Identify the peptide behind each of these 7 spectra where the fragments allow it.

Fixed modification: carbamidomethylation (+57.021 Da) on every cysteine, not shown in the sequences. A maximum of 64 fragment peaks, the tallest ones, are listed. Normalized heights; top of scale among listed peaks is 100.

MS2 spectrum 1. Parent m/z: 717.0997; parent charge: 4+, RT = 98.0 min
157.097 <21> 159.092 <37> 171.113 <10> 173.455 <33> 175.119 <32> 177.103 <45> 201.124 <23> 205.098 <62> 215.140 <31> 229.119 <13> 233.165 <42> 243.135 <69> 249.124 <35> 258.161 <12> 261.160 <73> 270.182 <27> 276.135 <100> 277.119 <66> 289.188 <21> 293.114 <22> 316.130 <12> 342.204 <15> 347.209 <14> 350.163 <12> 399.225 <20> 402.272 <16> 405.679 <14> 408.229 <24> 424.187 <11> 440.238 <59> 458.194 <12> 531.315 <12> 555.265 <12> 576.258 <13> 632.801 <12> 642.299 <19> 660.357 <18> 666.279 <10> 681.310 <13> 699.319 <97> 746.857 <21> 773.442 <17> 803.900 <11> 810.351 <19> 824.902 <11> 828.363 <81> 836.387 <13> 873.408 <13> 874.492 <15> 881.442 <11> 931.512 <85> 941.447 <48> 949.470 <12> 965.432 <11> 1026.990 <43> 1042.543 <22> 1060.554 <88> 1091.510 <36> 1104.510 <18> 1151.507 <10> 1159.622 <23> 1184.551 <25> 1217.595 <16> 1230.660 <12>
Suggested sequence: GVLEVWEGLHRPCDLYLEGSDQHR, secure
Chemical formula: C125H189N37O39S
Precursor mass error: +1.1 ppm
Matched intensity: 38%
Taxon: Fusobacterium nucleatum
Annotated peaks: 699.319 is y6, 828.363 is y7, 440.238 is y3, 941.447 is y8, 1026.990 is y17++, 159.092 is W immonium, 1091.510 is y18++, 175.119 is y1, 270.182 is b3, 1184.551 is y19++, 157.097 is b2, 399.225 is b4, 810.351 is y7-H2O, 642.299 is y5, 1104.510 is y9, 1217.595 is y10, 342.204 is VLE internal, 405.679 is y7-H2O++, 681.310 is y6-H2O, 873.408 is y14++, 350.163 is y6++, 555.265 is y4, 824.902 is b14++, 881.442 is b15++
Probable co-eluting peptide: GFAVEGTLEEIAAK/2 at m/z 717.88, with 205.098 is b2, 276.135 is b3, 289.188 is y3, 402.272 is y4, 531.315 is y5, 660.357 is y6, 773.442 is y7, 874.492 is y8, 931.512 is y9, 1060.554 is y10, 1159.622 is y11, 1230.660 is y12

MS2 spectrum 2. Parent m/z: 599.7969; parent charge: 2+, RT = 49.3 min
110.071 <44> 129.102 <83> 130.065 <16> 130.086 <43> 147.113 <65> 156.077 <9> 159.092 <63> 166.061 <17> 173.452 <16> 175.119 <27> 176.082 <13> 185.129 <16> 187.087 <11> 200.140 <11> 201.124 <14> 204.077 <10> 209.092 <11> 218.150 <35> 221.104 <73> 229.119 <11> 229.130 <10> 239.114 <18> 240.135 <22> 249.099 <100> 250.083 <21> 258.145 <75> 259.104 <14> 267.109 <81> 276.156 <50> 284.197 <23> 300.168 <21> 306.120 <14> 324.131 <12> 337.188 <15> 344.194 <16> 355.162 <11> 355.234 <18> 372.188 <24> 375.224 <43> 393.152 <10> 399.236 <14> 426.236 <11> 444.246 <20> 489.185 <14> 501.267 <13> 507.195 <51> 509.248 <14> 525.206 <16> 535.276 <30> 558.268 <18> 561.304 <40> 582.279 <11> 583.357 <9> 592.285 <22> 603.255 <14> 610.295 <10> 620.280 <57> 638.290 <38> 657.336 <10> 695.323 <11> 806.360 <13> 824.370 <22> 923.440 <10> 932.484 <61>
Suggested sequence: EHGSNIWVEK, secure
Chemical formula: C53H79N15O17
Precursor mass error: +1.2 ppm
Matched intensity: 65%
Taxon: Fusobacterium nucleatum
Annotated peaks: 249.099 is b2-H2O, 129.102 is y1-H2O, 267.109 is b2, 258.145 is y2-H2O, 147.113 is y1, 159.092 is W immonium, 932.484 is y8, 620.280 is b6-H2O, 507.195 is b5-H2O, 276.156 is y2, 110.071 is H immonium, 130.086 is y1-NH3, 375.224 is y3, 561.304 is y4, 638.290 is b6, 535.276 is y9++, 372.188 is GSNI internal, 824.370 is b7, 239.114 is a2, 525.206 is b5, 306.120 is b3-H2O, 201.124 is VE-CO internal, 259.104 is GSN internal, 806.360 is b7-H2O, 324.131 is b3, 229.119 is VE internal, 610.295 is a6, 393.152 is b4-H2O, 923.440 is b8

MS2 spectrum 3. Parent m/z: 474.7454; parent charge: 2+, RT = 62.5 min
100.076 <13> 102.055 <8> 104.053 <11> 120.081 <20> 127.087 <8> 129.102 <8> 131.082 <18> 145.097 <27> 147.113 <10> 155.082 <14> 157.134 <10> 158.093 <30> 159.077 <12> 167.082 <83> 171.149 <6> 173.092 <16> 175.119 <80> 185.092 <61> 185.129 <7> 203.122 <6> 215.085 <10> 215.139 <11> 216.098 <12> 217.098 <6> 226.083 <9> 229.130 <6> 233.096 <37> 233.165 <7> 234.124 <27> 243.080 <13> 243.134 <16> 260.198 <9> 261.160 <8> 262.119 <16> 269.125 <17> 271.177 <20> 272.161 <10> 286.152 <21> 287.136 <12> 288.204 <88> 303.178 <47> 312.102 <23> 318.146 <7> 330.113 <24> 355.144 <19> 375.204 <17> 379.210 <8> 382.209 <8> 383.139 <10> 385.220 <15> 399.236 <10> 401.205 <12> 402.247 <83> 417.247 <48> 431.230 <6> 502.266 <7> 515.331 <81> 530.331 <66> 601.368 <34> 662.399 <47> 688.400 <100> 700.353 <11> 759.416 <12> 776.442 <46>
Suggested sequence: EMSALEIR, secure
Chemical formula: C39H69N11O14S
Precursor mass error: +1.7 ppm
Matched intensity: 38%
Taxon: Fusobacterium nucleatum
Annotated peaks: 688.400 is y6, 288.204 is y2, 175.119 is y1, 530.331 is y4, 417.247 is y3, 233.096 is a2, 601.368 is y5, 158.093 is y1-NH3, 330.113 is b3-H2O, 271.177 is y2-NH3, 243.080 is b2-H2O, 401.205 is SALE internal, 104.053 is M immonium, 272.161 is SAL internal, 399.236 is y3-H2O, 102.055 is a1
Probable co-eluting peptide: ATNFLVGAR/2 at m/z 474.77, with 173.092 is b2, 287.136 is b3, 303.178 is y3, 402.247 is y4, 515.331 is y5, 662.399 is y6, 776.442 is y7

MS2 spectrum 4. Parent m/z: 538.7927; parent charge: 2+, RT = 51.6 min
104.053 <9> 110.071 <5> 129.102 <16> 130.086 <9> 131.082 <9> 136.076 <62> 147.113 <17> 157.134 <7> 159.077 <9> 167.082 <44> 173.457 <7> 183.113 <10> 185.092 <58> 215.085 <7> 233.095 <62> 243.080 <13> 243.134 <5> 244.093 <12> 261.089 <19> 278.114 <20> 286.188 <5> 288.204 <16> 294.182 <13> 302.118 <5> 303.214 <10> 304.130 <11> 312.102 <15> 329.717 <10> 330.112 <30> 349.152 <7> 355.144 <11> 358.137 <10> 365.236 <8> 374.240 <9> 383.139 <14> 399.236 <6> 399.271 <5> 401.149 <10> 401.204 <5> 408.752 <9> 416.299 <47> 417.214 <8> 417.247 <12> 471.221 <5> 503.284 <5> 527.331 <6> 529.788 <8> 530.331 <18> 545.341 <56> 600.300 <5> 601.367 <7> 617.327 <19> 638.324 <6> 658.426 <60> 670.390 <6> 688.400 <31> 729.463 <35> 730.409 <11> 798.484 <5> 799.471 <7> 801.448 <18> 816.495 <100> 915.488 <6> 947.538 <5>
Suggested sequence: EMSALEIRK, secure
Chemical formula: C45H81N13O15S
Precursor mass error: +1.2 ppm
Matched intensity: 54%
Taxon: Fusobacterium nucleatum
Annotated peaks: 816.495 is y7, 233.095 is a2, 658.426 is y5, 545.341 is y4, 416.299 is y3, 729.463 is y6, 330.112 is b3-H2O, 261.089 is b2, 147.113 is y1, 129.102 is y1-H2O, 243.080 is b2-H2O, 401.149 is b4-H2O, 303.214 is y2, 329.717 is y5++, 131.082 is SA-CO internal, 104.053 is M immonium, 408.752 is y7++, 130.086 is y1-NH3, 159.077 is SA internal, 365.236 is y6++, 529.788 is prec-H2O++, 799.471 is y7-NH3, 527.331 is y4-H2O, 399.236 is EIR internal, 798.484 is y7-H2O, 401.204 is SALE internal, 243.134 is LE internal, 399.271 is y3-NH3, 947.538 is y8, 286.188 is y2-NH3
Probable co-eluting peptide: YNALNENIK/2 at m/z 539.78, with 278.114 is b2, 349.152 is b3, 374.240 is y3, 503.284 is y4, 617.327 is y5, 730.409 is y6, 801.448 is y7, 915.488 is y8

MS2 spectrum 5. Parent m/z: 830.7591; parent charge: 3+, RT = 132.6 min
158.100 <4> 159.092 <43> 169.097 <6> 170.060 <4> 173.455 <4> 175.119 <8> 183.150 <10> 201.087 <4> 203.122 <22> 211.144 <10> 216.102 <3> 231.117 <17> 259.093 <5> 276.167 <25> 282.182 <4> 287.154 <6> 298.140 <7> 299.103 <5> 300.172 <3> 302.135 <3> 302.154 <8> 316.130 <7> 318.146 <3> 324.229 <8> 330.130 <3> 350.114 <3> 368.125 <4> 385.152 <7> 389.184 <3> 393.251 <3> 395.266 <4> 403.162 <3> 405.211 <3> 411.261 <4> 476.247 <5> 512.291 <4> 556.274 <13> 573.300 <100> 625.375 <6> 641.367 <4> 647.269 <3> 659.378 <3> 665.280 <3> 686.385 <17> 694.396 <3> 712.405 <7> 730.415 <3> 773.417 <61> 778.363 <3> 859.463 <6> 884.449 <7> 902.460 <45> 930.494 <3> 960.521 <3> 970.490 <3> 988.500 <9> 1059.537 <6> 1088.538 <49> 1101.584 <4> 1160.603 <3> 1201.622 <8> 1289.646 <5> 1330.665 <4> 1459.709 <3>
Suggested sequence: MVAPILSFTAEEIWESLPAETR, uncertain or MVAPILSFTAEEIWESIPAETR, uncertain
Annotated peaks (top candidate): 573.300 is y5, 773.417 is y7, 1088.538 is y9, 902.460 is y8, 159.092 is W immonium, 276.167 is y2, 203.122 is a2, 686.385 is y6, 231.117 is b2, 556.274 is y5-NH3, 211.144 is PI internal, 183.150 is PI-CO internal, 1201.622 is y10, 324.229 is PIL internal, 175.119 is y1, 302.154 is b3, 385.152 is WES-H2O internal, 884.449 is y8-H2O, 712.405 is b7, 298.140 is PAE internal, 316.130 is WE internal, 625.375 is b6, 169.097 is AP internal, 287.154 is y5++, 1289.646 is b12, 259.093 is EE internal, 476.247 is y4, 201.087 is AE internal, 282.182 is API internal, 1330.665 is y11, 395.266 is APIL internal, 411.261 is PILS internal, 512.291 is b5, 694.396 is b7-H2O, 403.162 is WES internal, 330.130 is AEE internal, 1160.603 is b11, 300.172 is IW internal, 405.211 is y3, 659.378 is PILSFT internal, 960.521 is b9, 302.135 is TAE internal, 1459.709 is y12

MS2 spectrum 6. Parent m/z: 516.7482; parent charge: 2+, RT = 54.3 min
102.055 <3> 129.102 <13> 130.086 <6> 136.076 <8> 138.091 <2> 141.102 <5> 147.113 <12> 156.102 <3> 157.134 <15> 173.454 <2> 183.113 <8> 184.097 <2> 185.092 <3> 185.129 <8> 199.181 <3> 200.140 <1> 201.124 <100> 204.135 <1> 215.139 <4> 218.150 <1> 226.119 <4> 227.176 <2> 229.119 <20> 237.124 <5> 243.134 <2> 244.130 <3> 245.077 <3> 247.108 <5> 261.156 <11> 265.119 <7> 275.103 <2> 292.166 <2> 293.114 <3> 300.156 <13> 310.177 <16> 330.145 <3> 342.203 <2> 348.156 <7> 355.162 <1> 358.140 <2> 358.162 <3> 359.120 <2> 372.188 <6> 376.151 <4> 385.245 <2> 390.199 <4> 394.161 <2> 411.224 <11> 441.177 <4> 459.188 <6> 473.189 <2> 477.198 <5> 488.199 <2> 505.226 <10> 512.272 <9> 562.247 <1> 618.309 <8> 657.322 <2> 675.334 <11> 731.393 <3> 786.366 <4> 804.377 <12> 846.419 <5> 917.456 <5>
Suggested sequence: DLEYTTYK, secure
Chemical formula: C47H69N9O17
Precursor mass error: +0.7 ppm
Matched intensity: 62%
Taxon: Fusobacterium nucleatum
Annotated peaks: 201.124 is a2, 229.119 is b2, 310.177 is y2, 129.102 is y1-H2O, 147.113 is y1, 804.377 is y6, 675.334 is y5, 411.224 is y3, 512.272 is y4, 136.076 is Y immonium, 265.119 is YT internal, 130.086 is y1-NH3, 247.108 is YT-H2O internal, 917.456 is y7, 237.124 is YT-CO internal, 376.151 is EYT-H2O internal, 786.366 is y6-H2O, 215.139 is LE-CO internal, 293.114 is EY internal, 358.162 is b3, 102.055 is E immonium, 275.103 is EY-H2O internal, 292.166 is y2-H2O, 243.134 is LE internal, 657.322 is y5-H2O, 394.161 is EYT internal

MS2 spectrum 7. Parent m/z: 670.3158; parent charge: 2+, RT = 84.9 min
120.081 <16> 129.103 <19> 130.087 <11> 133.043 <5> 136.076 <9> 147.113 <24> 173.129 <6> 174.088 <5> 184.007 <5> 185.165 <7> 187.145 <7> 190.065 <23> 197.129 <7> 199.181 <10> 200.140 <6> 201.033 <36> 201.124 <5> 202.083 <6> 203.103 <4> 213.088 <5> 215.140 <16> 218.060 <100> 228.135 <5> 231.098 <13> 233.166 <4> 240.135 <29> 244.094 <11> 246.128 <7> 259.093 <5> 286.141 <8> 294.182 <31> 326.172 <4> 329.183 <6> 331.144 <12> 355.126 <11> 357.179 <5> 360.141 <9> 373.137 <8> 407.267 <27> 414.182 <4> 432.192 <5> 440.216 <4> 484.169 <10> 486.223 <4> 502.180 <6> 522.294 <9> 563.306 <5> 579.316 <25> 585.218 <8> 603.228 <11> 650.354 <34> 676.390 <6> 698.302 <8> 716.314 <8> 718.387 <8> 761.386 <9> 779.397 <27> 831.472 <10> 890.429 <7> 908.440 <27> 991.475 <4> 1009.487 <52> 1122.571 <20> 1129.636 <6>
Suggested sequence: GCLTEEAGDLFK, secure
Chemical formula: C57H90N14O21S
Precursor mass error: +3.3 ppm
Matched intensity: 69%
Taxon: Fusobacterium nucleatum
Annotated peaks: 218.060 is b2, 1009.487 is y9, 650.354 is y6, 294.182 is y2, 908.440 is y8, 779.397 is y7, 407.267 is y3, 579.316 is y5, 147.113 is y1, 190.065 is a2, 1122.571 is y10, 129.103 is y1-H2O, 120.081 is F immonium, 215.140 is LT internal, 231.098 is TE internal, 331.144 is b3, 244.094 is AGD internal, 130.087 is y1-NH3, 761.386 is y7-H2O, 360.141 is TEE internal, 522.294 is y4, 286.141 is GDL internal, 373.137 is EAGD internal, 890.429 is y8-H2O, 197.129 is LT-H2O internal, 187.145 is LT-CO internal, 432.192 is b4, 213.088 is TE-H2O internal, 259.093 is EE internal, 133.043 is C(cam) immonium, 357.179 is AGDL internal, 203.103 is TE-CO internal, 414.182 is b4-H2O, 991.475 is y9-H2O

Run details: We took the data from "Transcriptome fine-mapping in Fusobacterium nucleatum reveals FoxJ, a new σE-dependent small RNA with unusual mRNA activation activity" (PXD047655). The material is from Fusobacterium nucleatum subsp. nucleatum ATCC 23726. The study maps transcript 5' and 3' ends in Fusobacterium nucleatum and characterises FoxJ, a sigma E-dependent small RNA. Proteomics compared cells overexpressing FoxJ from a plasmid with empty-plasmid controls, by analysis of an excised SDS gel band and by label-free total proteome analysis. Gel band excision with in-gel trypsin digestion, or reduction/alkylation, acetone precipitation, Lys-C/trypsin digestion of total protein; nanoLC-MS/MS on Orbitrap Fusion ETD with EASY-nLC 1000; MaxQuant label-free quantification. The peptides come from proteins digested with trypsin. Acquired on Orbitrap Fusion with HCD.